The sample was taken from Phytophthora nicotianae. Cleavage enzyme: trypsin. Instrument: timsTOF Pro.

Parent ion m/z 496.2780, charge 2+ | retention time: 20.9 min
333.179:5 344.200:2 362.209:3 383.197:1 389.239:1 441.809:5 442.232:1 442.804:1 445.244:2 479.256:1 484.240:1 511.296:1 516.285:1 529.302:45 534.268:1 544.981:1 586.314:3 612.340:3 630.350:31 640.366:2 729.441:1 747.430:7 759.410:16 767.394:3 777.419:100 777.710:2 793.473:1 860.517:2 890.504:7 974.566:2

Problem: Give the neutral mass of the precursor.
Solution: First m/z − 1.00728, then × 2: 990.541 Da.

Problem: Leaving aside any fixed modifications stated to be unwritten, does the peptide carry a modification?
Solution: No, none to report.

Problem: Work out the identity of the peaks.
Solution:
  333.179 y3
  344.200 b3-H2O
  362.209 b3
  383.197 int PVAD
  445.244 b4-H2O
  511.296 y5-H2O
  529.302 y5
  612.340 y6-H2O
  630.350 y6
  759.410 y7-H2O
  777.419 y7
  890.504 y8

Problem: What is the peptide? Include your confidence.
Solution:
  TLFTPVADK, probability 99%